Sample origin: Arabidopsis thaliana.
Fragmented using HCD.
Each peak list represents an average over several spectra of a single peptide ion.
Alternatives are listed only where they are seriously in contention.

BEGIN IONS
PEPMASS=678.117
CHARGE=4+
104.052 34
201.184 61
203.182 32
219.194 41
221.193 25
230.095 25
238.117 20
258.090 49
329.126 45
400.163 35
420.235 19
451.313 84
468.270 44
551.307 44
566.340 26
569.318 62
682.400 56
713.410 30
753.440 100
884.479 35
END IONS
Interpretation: (+304.21)-YTIAMLSDPC(+57.02)AALSVVFDK(+304.21)
ID confidence: 90%
Bonds covered: 8 of 18; Source protein: Glyoxylate/succinic semialdehyde reductase 1 (GLYR1, Q9LSV0); Species: Arabidopsis thaliana; Residues whose order the peaks leave open: L6-V16
Assigned peaks: immonium M at 104.052 | internal PC(+57.02)-CO at 230.095 | internal PC(+57.02) at 258.090 | internal PC(+57.02)A at 329.126 | internal PC(+57.02)AA at 400.163 | y1 at 451.313 | b1 at 468.270 | b2-H2O at 551.307 | y2 at 566.340 | b2 at 569.318 | b3 at 682.400 | y3 at 713.410 | b4 at 753.440 | b5 at 884.479